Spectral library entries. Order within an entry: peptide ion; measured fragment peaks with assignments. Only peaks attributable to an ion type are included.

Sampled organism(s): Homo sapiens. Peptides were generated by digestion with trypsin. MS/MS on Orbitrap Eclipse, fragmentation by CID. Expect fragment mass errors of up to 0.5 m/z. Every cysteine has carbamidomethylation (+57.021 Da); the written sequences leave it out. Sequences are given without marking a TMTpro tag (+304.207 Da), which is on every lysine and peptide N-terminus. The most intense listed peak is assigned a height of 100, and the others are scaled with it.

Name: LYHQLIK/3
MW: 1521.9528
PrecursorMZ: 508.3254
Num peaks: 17
359.92 10 b3++
403.27 4 y4++
423.89 100 b4++
451.31 53 y1+
452.37 13 y1+ isotope
480.42 95 b5++
536.98 30 b6++
564.42 55 y2+
565.41 14 y2+ isotope
581.33 8 b2+
582.39 4 b2+ isotope
677.53 35 y3+
678.49 10 y3+ isotope
690.42 3 a3+
718.42 23 b3+
719.40 7 b3+ isotope
805.56 5 y4+
Confidence: 98%

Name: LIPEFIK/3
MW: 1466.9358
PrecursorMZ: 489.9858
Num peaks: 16
282.79 14 y2++
356.23 13 y3++
379.34 5 b4++
451.39 100 y1+
452.66 73 b5++
469.48 25 y5++
509.22 49 b6++
531.38 23 b2+
532.40 4 b2+ isotope
564.42 32 y2+
565.40 8 y2+ isotope
711.49 3 y3+
757.51 35 b4+
758.47 8 b4+ isotope
904.54 32 b5+
905.54 9 b5+ isotope
Confidence: 95%